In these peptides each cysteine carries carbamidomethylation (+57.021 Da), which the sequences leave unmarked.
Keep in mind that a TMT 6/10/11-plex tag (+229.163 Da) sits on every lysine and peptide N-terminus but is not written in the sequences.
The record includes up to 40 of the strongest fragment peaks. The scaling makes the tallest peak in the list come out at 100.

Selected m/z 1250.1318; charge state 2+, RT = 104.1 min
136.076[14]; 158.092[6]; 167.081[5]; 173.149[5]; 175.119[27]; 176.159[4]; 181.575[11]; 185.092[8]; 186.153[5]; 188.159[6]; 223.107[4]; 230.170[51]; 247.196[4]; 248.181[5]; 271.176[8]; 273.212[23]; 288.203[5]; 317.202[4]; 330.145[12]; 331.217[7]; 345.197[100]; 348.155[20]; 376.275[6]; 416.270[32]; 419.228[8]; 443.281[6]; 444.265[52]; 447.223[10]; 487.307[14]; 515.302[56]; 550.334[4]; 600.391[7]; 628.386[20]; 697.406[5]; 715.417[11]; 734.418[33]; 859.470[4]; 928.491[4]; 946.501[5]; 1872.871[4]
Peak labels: 175.12 = y1+, 288.20 = y2+, 550.33 = y4+, 734.42 = y6+, 345.20 = b1+, 444.27 = b2+, 515.30 = b3+, 628.39 = b4+, 715.42 = b5+, 859.47 = b7+, 946.50 = b8+, 158.09 = y1-NH3+, 271.18 = y2-NH3+, 697.41 = b5-H2O+, 928.49 = b8-H2O+, 317.20 = a1+, 416.27 = a2+, 487.31 = a3+, 600.39 = a4+, 167.08 = PS-H2O internal, 185.09 = PS internal, 330.15 = PSY-H2O internal, 348.16 = PSY internal, 447.22 = PSYV internal, 136.08 = immonium Y, 230.17 = cleaved tag
Match: DVALSSGSACTSASLEPSYVLR
Assignment confidence: confident
Close rivals: nothing close
Theoretical neutral mass: 2498.2526 Da
Explained intensity: 84%
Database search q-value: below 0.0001
Observed mass: 2498.249 Da

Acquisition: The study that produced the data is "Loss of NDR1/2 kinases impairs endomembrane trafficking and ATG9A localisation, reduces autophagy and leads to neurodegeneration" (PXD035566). The sample is from Mus musculus. Conditions of this sample: strain: C57BL/6J background; material: hippocampus; time: postnatal day 20; extract: total proteome (phospho-enrichment flow-through), high-pH reversed-phase fraction; tmt mix: 5 control and 5 Ndr1/2 double knockout hippocampi; fraction: high-pH fraction 4. Peptides were produced with trypsin as the protease. Run on Orbitrap Eclipse, fragmented with HCD.